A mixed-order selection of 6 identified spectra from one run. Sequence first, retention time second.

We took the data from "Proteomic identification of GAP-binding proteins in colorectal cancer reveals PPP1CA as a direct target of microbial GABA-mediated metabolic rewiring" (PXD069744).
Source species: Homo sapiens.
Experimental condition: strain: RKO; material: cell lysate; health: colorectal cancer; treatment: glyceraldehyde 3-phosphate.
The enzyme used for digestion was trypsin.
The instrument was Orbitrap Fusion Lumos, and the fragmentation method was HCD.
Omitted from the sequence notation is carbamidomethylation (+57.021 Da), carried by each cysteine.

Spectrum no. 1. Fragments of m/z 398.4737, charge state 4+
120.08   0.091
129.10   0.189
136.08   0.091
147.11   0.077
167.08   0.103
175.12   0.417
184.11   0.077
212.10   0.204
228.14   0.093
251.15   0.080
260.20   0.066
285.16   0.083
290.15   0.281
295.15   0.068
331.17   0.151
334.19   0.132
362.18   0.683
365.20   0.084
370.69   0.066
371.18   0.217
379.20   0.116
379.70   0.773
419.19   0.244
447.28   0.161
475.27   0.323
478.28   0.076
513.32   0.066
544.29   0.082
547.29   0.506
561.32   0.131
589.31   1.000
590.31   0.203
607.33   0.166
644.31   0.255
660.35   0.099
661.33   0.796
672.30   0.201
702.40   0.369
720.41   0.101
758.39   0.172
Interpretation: ELHINLIPNKQ(deam)DR (very high)
Peak annotations:
* 175.12 = y1
* 184.11 = int PN-CO
* 212.10 = int PN
* 228.14 = int IN
* 251.15 = int LH
* 290.15 = y2
* 331.17 = y5^2
* 362.18 = b3-H2O
* 365.20 = int HIN
* 370.69 = y6-H2O^2
* 371.18 = y6-NH3^2
* 379.70 = y6^2
* 419.19 = y3
* 475.27 = b4-H2O
* 478.28 = int LHIN
* 547.29 = y4
* 589.31 = b5-H2O
* 607.33 = b5
* 644.31 = y5-NH3
* 661.33 = y5
* 702.40 = b6-H2O
* 720.41 = b6
* 758.39 = y6
tR = 50.4 min

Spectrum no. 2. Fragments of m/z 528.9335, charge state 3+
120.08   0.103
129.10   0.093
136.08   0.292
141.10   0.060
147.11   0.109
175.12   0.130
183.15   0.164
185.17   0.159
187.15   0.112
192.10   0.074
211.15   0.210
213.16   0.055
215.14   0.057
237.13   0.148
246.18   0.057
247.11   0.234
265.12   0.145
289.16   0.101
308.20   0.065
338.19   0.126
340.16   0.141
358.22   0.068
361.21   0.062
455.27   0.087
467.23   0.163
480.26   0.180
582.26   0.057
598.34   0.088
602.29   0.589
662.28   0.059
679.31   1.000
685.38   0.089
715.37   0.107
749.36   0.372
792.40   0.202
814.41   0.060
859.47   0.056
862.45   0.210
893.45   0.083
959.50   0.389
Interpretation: QVGEDPPLFPSENR (very high)
Peak annotations:
* 120.08 = imm. F
* 175.12 = y1
* 183.15 = int PL-CO
* 211.15 = int PL
* 289.16 = y2
* 308.20 = int PPL
* 358.22 = int PLF
* 455.27 = int PPLF
* 480.26 = y8^2
* 602.29 = y5
* 749.36 = y6
* 862.45 = y7
* 959.50 = y8
tR = 48.4 min

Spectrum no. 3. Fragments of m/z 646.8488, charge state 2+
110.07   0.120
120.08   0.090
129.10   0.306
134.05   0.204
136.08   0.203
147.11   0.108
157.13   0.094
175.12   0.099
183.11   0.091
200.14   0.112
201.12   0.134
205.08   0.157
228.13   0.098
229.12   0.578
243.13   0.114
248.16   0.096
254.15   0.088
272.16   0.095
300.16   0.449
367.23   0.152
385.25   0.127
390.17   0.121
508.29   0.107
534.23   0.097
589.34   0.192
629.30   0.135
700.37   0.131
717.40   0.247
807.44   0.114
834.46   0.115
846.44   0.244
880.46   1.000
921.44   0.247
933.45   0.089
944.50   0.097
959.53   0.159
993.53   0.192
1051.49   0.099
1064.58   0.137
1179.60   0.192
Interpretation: LN(deam)AIYQNNLTK (very high)
Peak annotations:
* 129.10 = y1-H2O
* 136.08 = imm. Y
* 147.11 = y1
* 200.14 = int NL-CO
* 201.12 = a2
* 228.13 = int NL
* 229.12 = b2
* 248.16 = y2
* 272.16 = a3
* 300.16 = b3
* 589.34 = y5
* 700.37 = y6-NH3
* 717.40 = y6
* 880.46 = y7
* 993.53 = y8
* 1064.58 = y9
* 1179.60 = y10
tR = 50.1 min

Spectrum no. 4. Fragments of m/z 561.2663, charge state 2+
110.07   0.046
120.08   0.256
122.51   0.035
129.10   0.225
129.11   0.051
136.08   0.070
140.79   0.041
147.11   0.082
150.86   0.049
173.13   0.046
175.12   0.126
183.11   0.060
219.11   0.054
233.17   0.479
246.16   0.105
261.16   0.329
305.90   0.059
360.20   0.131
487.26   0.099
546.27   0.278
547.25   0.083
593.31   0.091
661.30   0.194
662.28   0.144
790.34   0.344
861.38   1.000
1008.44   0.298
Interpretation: IFAQ(deam)DGEGQR (high)
Peak annotations:
* 120.08 = imm. F
* 175.12 = y1
* 219.11 = int FA
* 233.17 = a2
* 261.16 = b2
* 360.20 = y3
* 546.27 = y5
* 661.30 = y6
* 790.34 = y7
* 861.38 = y8
* 1008.44 = y9
tR = 31.0 min

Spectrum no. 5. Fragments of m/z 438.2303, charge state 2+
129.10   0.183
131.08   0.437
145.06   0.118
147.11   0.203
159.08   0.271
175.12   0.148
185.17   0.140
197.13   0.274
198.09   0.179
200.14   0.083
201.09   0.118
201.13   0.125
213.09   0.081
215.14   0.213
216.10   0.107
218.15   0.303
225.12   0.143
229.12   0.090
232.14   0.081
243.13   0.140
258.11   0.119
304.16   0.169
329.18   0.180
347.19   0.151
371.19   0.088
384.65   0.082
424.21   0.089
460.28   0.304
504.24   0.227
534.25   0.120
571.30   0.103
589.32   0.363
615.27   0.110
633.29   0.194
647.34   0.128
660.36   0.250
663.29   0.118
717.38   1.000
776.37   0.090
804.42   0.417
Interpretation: ASGAQ(deam)LEAK (very high)
Peak annotations:
* 129.10 = y1-H2O
* 131.08 = a2
* 145.06 = int SG
* 147.11 = y1
* 159.08 = b2
* 198.09 = b3-H2O
* 200.14 = y2-H2O
* 201.09 = int AQ(deam)
* 201.13 = y2-NH3
* 215.14 = int Q(deam)L-CO
* 216.10 = b3
* 218.15 = y2
* 243.13 = int Q(deam)L
* 258.11 = int GAQ(deam)
* 329.18 = y3-H2O
* 347.19 = y3
* 371.19 = int GAQ(deam)L
* 460.28 = y4
* 571.30 = y5-H2O
* 589.32 = y5
* 660.36 = y6
* 717.38 = y7
* 804.42 = y8
tR = 17.6 min

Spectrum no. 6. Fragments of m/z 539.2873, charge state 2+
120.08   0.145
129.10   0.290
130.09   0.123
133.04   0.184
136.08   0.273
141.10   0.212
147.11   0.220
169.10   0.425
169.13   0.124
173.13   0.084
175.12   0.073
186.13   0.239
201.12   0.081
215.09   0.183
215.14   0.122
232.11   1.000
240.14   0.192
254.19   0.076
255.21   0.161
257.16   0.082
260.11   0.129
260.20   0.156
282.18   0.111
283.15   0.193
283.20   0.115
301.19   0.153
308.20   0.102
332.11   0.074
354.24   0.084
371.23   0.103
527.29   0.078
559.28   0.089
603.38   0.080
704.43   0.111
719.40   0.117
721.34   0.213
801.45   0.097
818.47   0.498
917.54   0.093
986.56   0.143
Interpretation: CVNTTLQ(deam)IK (high)
Peak annotations:
* 129.10 = y1-H2O
* 130.09 = y1-NH3
* 133.04 = a1
* 147.11 = y1
* 232.11 = a2
* 260.11 = b2
* 260.20 = y2
* 371.23 = y3-H2O
* 603.38 = y5
* 704.43 = y6
* 801.45 = y7-NH3
* 818.47 = y7
* 917.54 = y8
tR = 45.0 min